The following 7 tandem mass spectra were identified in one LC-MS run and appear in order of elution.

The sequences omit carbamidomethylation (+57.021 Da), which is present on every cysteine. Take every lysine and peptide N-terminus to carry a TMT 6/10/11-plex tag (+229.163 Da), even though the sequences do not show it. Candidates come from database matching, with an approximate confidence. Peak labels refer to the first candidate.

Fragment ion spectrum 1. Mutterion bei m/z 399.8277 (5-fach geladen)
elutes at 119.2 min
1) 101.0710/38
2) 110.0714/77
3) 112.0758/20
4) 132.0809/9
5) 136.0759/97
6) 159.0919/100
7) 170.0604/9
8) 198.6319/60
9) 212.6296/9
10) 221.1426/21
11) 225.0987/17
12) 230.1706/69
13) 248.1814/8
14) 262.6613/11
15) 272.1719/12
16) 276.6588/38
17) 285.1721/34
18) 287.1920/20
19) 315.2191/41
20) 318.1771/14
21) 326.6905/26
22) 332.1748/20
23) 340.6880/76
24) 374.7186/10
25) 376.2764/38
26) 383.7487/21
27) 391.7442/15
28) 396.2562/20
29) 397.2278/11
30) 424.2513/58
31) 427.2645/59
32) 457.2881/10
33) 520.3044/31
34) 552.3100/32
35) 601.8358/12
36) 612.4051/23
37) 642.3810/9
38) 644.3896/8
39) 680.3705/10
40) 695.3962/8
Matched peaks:
376.2764: y1 +K
315.2191: y3++ +PR
383.7487: y4++ +H
427.2645: y5++ +S
520.3044: y6++ +W
601.8358: y7++ +Y
287.1920: b1 +G
424.2513: b2 +H
212.6296: b2++
552.3100: b3 +Q
276.6588: b3++
680.3705: b4 +Q
340.6880: b4++
397.2278: b5++ +L
612.4051: y3-NH3
332.1748: b4-NH3++
396.2562: a2
225.0987: int SH
101.0710: imm Q
110.0714: imm H
136.0759: imm Y
159.0919: imm W
230.1706: cleaved tag
First choice: GHQQLYWSHPRK
Estimated confidence: 99%
Taxon: Mus musculus

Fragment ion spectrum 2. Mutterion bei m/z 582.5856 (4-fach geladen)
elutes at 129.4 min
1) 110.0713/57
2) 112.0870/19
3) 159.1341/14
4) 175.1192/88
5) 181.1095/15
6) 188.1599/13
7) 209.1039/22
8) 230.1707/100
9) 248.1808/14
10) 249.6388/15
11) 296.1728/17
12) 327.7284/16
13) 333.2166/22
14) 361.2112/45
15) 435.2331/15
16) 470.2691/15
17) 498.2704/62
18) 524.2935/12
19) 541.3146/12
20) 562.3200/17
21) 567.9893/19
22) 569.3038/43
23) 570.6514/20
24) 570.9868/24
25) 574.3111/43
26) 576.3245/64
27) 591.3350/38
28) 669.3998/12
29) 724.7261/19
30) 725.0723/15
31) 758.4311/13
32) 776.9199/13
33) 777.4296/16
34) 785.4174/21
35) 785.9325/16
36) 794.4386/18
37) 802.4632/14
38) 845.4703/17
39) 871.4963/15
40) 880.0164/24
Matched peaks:
175.1192: y1 +R
591.3350: y4 +PYR
296.1728: y4++
880.0164: y14++
361.2112: b1 +M
498.2704: b2 +H
249.6388: b2++
569.3038: b3 +A
669.3998: b9++
574.3111: y4-NH3
758.4311: y6-NH3
845.4703: y7-NH3
871.4963: y14-NH3++
333.2166: a1
470.2691: a2
541.3146: a3
181.1095: int HA-CO
209.1039: int HA
110.0713: imm H
112.0870: imm R-NH3
230.1707: cleaved tag
First choice: MHAPGKGLSQSALPYRR
Estimated confidence: 90%
Taxon: Mus musculus

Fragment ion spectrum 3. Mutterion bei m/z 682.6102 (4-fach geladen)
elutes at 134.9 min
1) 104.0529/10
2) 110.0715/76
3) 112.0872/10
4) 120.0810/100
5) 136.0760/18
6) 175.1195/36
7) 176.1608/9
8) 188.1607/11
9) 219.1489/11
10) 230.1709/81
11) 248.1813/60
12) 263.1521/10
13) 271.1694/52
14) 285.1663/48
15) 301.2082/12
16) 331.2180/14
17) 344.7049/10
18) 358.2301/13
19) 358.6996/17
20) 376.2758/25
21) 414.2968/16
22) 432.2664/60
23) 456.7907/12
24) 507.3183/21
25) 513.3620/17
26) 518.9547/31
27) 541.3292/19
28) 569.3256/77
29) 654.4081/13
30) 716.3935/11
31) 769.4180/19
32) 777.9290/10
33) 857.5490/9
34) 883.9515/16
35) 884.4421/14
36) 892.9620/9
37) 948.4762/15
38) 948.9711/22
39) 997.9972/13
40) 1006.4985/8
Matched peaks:
175.1195: y1 +R
456.7907: y7++
777.9290: y13++
518.9547: y13+++
331.2180: b1 +T
432.2664: b2 +T
569.3256: b3 +H
285.1663: b3++
716.3935: b4 +F
358.6996: b4++
654.4081: y5-NH3
769.4180: y13-NH3++
883.9515: y16-NH3++
948.4762: y17-NH3++
997.9972: y18-NH3++
541.3292: a3
110.0715: imm H
112.0872: imm R-NH3
120.0810: imm F
230.1709: cleaved tag
948.9711: y17-NH3++ 13C
First choice: TTHFVEGGDAGNREDQINRLIR
Estimated confidence: 90%
Taxon: Mus musculus

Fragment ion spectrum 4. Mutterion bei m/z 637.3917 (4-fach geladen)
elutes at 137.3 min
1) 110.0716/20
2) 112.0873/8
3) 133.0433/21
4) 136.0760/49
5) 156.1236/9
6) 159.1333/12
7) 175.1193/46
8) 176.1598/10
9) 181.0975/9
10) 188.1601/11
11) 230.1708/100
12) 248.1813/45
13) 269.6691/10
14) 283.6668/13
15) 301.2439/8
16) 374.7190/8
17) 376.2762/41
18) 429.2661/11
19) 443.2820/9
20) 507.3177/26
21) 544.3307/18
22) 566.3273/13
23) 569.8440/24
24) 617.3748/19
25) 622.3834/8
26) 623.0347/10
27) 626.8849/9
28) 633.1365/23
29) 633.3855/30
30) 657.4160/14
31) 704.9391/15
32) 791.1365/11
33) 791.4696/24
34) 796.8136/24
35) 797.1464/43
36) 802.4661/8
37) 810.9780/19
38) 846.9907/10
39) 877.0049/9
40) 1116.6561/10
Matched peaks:
175.1193: y1 +R
704.9391: y8++
810.9780: y10++ +PD
443.2820: b2 +VN
544.3307: b3 +T
657.4160: b4 +L
569.8440: b8++
802.4661: y10-NH3++
301.2439: a1
633.1365: p-NH3++++
112.0873: imm R-NH3
136.0760: imm Y
230.1708: cleaved tag
633.3855: p-NH3++++ 13C
First choice: VNTLIRPDGEKKAYVR
Estimated confidence: 90%
Taxon: Mus musculus

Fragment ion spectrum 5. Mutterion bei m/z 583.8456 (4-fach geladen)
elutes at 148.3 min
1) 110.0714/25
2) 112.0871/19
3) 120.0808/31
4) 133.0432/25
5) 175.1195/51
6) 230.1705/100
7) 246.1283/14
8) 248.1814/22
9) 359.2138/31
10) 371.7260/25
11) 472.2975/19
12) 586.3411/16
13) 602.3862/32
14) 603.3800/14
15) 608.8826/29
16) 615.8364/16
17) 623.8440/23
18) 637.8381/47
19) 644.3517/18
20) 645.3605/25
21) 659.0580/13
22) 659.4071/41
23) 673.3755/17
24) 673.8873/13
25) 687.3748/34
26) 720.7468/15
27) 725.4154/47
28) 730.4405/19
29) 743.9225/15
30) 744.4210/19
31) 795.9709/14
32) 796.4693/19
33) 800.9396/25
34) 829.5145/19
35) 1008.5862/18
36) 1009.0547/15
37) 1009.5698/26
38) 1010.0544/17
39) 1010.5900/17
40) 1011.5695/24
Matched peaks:
175.1195: y1 +R
608.8826: y9++
659.4071: y10++ +T
795.9709: y12++ +CI
359.2138: b1 +E
472.2975: b2 +I
586.3411: b3 +N
371.7260: b4++ +R
637.8381: b9++
687.3748: b10++ +V
743.9225: b11++ +L
800.9396: b12++ +N
602.3862: y3-NH3
829.5145: y5-NH3
725.4154: b4-NH3
112.0871: imm R-NH3
133.0432: imm C(cam)
230.1705: cleaved tag
744.4210: b11++ 13C
796.4693: y12++ 13C
First choice: EINRCITGTVLNISKR
Estimated confidence: 99%
Taxon: Mus musculus

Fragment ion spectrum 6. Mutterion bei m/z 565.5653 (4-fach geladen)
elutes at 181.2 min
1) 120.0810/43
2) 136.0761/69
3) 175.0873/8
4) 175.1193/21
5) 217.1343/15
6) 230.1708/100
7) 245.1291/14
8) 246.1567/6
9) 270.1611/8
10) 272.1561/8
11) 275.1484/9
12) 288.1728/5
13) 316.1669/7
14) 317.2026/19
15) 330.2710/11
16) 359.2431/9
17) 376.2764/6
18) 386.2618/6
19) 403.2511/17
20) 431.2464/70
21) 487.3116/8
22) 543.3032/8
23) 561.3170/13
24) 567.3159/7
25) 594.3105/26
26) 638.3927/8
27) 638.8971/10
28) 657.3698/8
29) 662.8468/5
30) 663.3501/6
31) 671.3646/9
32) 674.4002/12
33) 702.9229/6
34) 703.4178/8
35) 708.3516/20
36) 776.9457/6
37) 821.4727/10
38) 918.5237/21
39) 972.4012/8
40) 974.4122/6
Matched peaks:
175.1193: y1 +R
561.3170: y4 +WLS
674.4002: y5 +L
821.4727: y6 +F
918.5237: y7 +P
638.3927: y8++ +K
702.9229: y9++ +E
317.2026: b1 +S
431.2464: b2 +N
594.3105: b3 +Y
708.3516: b4 +N
671.3646: b7++ +FEK
543.3032: y4-H2O
272.1561: y4-H2O++
657.3698: y5-NH3
662.8468: b7-NH3++
403.2511: a2
217.1343: int PF-CO
245.1291: int PF
487.3116: int EK
120.0810: imm F
136.0761: imm Y
230.1708: cleaved tag
638.8971: y8++ 13C
663.3501: b7-NH3++ 13C
First choice: SNYNFEKPFLWLSR
Estimated confidence: 99%
Taxon: Mus musculus

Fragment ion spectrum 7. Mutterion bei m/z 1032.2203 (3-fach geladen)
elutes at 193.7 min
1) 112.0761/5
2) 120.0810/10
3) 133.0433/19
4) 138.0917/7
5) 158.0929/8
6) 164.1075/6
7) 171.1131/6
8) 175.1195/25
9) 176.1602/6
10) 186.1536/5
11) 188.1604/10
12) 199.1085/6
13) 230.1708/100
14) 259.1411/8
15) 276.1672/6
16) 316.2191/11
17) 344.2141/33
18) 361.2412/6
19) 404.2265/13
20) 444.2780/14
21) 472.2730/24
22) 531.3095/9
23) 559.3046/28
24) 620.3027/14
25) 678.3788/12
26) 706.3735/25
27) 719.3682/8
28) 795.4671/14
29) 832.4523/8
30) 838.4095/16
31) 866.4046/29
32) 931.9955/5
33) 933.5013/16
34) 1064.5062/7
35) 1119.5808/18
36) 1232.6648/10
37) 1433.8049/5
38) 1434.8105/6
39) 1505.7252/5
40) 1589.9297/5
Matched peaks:
175.1195: y1 +R
276.1672: y2 +T
404.2265: y3 +Q
620.3027: y5 +SE
719.3682: y6 +V
832.4523: y7 +L
933.5013: y8 +T
1119.5808: y9 +W
1232.6648: y10 +L
1589.9297: y11 +K
795.4671: y11++
344.2141: b1 +N
472.2730: b2 +Q
559.3046: b3 +S
706.3735: b4 +F
866.4046: b5 +C
1064.5062: b7 +PT
1505.7252: b11
931.9955: b12++ +K
158.0929: y1-NH3
259.1411: y2-NH3
316.2191: a1
444.2780: a2
531.3095: a3
678.3788: a4
838.4095: a5
171.1131: int PT-CO
199.1085: int PT
120.0810: imm F
133.0433: imm C(cam)
230.1708: cleaved tag
First choice: NQSFCPTVNLDKLWTLVSEQTR
Estimated confidence: 99%
Taxon: Mus musculus

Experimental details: Derived from Mus musculus. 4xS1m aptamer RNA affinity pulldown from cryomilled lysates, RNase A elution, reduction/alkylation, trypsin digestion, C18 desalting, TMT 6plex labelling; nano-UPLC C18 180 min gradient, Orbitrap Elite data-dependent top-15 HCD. Sample details: strain: C3H/10T1/2; material: cell lysate; extract: 4xS1m aptamer RNA pulldown, RNase A eluate. enzyme=trypsin. Instrument = LTQ Orbitrap Elite; fragmentation = HCD.